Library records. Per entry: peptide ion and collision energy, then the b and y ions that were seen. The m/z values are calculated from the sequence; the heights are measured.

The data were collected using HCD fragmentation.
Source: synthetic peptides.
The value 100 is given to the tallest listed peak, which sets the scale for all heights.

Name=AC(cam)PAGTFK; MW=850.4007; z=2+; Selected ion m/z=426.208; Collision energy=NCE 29
picco 620.340: 100 y6
picco 232.075: 31 b2
picco 310.674: 17 y6++
picco 147.113: 16 y1
picco 452.250: 13 y4
picco 523.287: 11 y5
picco 294.181: 6 y2
picco 390.689: 5 y7++
//

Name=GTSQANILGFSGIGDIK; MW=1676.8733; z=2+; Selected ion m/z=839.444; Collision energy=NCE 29
picco 893.473: 100 y9
picco 1006.557: 90 y10
picco 1233.684: 33 y12
picco 147.113: 25 y1
picco 689.383: 25 y7
picco 432.245: 24 y4
picco 1119.641: 22 y11
picco 836.451: 20 y8
picco 1304.721: 18 y13
picco 260.197: 15 y2
picco 602.351: 15 y6
picco 989.505: 13 b10
picco 785.415: 13 b8
picco 672.331: 13 b7
picco 159.076: 9 b2
picco 559.247: 8 b6
picco 445.204: 6 b5
picco 375.224: 5 y3
//

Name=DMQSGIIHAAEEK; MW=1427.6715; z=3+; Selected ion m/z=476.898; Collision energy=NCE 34
picco 147.113: 100 y1
picco 477.229: 69 b9++
picco 684.331: 55 y6
picco 527.780: 46 y10++
picco 547.272: 43 y5
picco 276.155: 38 y2
picco 399.211: 34 y7++
picco 342.669: 30 y6++
picco 797.415: 27 y7
picco 476.235: 24 y4
picco 484.264: 22 y9++
picco 247.075: 20 b2
picco 405.198: 8 y3
picco 967.521: 7 y9
picco 455.753: 6 y8++
picco 375.133: 4 b3
picco 1054.553: 3 y10
//

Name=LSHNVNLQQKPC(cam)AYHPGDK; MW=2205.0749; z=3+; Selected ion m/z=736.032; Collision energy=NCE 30
picco 1044.457: 100 y9
picco 416.214: 88 y4
picco 934.957: 64 y16++
picco 828.402: 30 y14++
picco 522.732: 25 y9++
picco 551.294: 23 b5
picco 906.479: 22 b8
picco 665.337: 19 b6
picco 895.941: 18 b15++
picco 338.182: 17 b3
picco 778.421: 15 b7
picco 1003.487: 14 y17++
picco 877.936: 13 y15++
picco 1034.538: 13 b9
picco 452.225: 12 b4
picco 147.113: 7 y1
picco 787.373: 7 y7
picco 1172.552: 5 y10
picco 771.380: 5 y13++
picco 586.779: 4 y10++
picco 201.123: 4 b2
picco 714.838: 4 y12++
//

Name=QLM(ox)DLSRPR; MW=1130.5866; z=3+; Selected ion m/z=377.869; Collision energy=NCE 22
picco 445.729: 100 y7++
picco 314.698: 41 y5++
picco 258.156: 17 y4++
picco 502.271: 15 y8++
picco 272.172: 4 y2
picco 242.150: 2 b2
picco 515.305: 2 y4
picco 175.119: 2 y1
picco 214.640: 1 y3++
picco 430.718: 1 b7++
//

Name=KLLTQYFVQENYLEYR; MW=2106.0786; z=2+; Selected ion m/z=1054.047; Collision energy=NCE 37
picco 338.182: 100 y2
picco 1360.653: 80 y10
picco 1213.585: 68 y9
picco 1523.717: 62 y11
picco 1114.516: 59 y8
picco 857.415: 49 y6
picco 175.119: 48 y1
picco 986.458: 33 y7
picco 355.270: 31 b3
picco 1752.823: 30 y13
picco 1651.775: 23 y12
picco 743.372: 20 y5
picco 242.186: 18 b2
picco 467.225: 17 y3
picco 580.309: 16 y4
picco 1865.907: 13 y14
picco 456.318: 12 b4
picco 747.440: 7 b6
picco 584.377: 7 b5
picco 894.508: 5 b7
picco 993.577: 4 b8
picco 1978.991: 4 y15
//

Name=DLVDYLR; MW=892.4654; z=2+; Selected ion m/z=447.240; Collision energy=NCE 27
picco 665.362: 100 y5
picco 566.293: 71 y4
picco 229.118: 40 b2
picco 451.266: 26 y3
picco 175.119: 5 y1
picco 288.203: 3 y2
picco 328.187: 2 b3
picco 333.184: 2 y5++
picco 443.214: 1 b4
picco 778.446: 1 y6
picco 389.727: 1 y6++
picco 606.277: 1 b5
//

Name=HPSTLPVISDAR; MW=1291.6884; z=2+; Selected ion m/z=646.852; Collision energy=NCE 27
picco 235.119: 100 b2
picco 1058.584: 75 y10
picco 757.420: 57 y7
picco 246.156: 55 y2
picco 578.322: 54 y11++
picco 1155.637: 36 y11
picco 971.552: 17 y9
picco 1047.547: 15 b10
picco 536.283: 9 b5
picco 870.504: 6 y8
picco 175.119: 4 y1
picco 379.214: 3 y7++
picco 322.151: 2 b3
picco 561.299: 2 y5
picco 660.367: 2 y6
picco 423.199: 1 b4
picco 448.215: 1 y4
picco 732.404: 1 b7
//

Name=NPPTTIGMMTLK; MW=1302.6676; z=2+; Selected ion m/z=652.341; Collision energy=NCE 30
picco 595.320: 100 y11++
picco 1092.579: 91 y10
picco 680.347: 50 y6
picco 147.113: 37 y1
picco 793.431: 28 y7
picco 546.793: 27 y10++
picco 894.479: 26 y8
picco 995.526: 22 y9
picco 212.103: 19 b2
picco 681.357: 11 b7
picco 492.285: 7 y4
picco 361.245: 7 y3
picco 623.326: 7 y5
picco 260.197: 6 y2
picco 309.156: 6 b3
picco 624.335: 3 b6
//

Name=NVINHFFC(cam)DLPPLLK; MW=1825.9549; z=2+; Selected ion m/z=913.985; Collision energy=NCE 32
picco 567.386: 100 y5
picco 1260.583: 41 b10
picco 1147.499: 40 b9
picco 214.119: 33 b2
picco 470.334: 27 y4
picco 260.197: 27 y2
picco 147.113: 26 y1
picco 680.471: 24 y6
picco 725.373: 19 b6
picco 578.305: 17 b5
picco 1102.597: 15 y9
picco 1249.665: 14 y10
picco 872.441: 10 b7
picco 955.528: 9 y8
picco 327.203: 9 b3
picco 693.866: 9 y11++
picco 574.253: 8 b9++
picco 1500.767: 8 y12
picco 1032.472: 5 b8
//

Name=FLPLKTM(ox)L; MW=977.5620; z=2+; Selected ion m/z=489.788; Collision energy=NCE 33
picco 359.712: 100 y6++
picco 718.417: 90 y6
picco 508.280: 33 y4
picco 621.364: 28 y5
picco 261.160: 15 b2
picco 380.185: 12 y3
picco 279.137: 4 y2
picco 132.102: 2 y1
picco 831.501: 1 y7
picco 416.254: 1 y7++
//

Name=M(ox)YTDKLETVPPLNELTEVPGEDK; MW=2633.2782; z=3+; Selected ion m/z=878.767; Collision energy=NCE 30
picco 769.391: 100 y14++
picco 545.257: 59 y5
picco 1097.518: 23 b9
picco 874.415: 14 y8
picco 644.325: 10 y6
picco 262.140: 8 y2
picco 987.499: 7 y9
picco 1440.722: 7 y13
picco 1537.774: 7 y14
picco 998.450: 6 b8
picco 1230.585: 6 y11
picco 311.106: 5 b2
picco 897.402: 5 b7
picco 773.368: 4 y7
picco 147.113: 4 y1
picco 768.360: 4 b6
picco 1116.542: 3 y10
picco 448.204: 3 y4
picco 499.729: 3 b8++
picco 1343.669: 3 y12
picco 824.400: 2 b14++
picco 655.276: 2 b5
picco 527.181: 2 b4
picco 549.263: 2 b9++
picco 720.864: 2 y13++
picco 597.789: 2 b10++
picco 412.154: 2 b3
picco 646.316: 1 b11++
picco 391.182: 1 y3
//

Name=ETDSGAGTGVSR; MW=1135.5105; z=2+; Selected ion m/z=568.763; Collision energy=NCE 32
picco 576.310: 100 y6
picco 704.369: 71 y8
picco 906.428: 53 y10
picco 791.401: 42 y9
picco 647.347: 40 y7
picco 418.241: 28 y4
picco 519.289: 17 y5
picco 262.151: 17 y2
picco 231.098: 9 b2
picco 175.119: 6 y1
picco 346.124: 4 b3
picco 361.219: 3 y3
picco 1007.475: 3 y11
picco 561.215: 2 b6
picco 396.204: 1 y9++
picco 490.178: 1 b5
picco 433.157: 1 b4
picco 504.241: 1 y11++
picco 618.237: 1 b7
//

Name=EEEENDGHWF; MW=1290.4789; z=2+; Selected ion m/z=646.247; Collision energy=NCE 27
picco 775.316: 100 y6
picco 1033.401: 79 y8
picco 259.092: 71 b2
picco 904.358: 61 y7
picco 661.273: 59 y5
picco 546.246: 47 y4
picco 166.086: 44 y1
picco 489.224: 23 y3
picco 352.166: 18 y2
picco 940.328: 12 b8
picco 388.135: 10 b3
//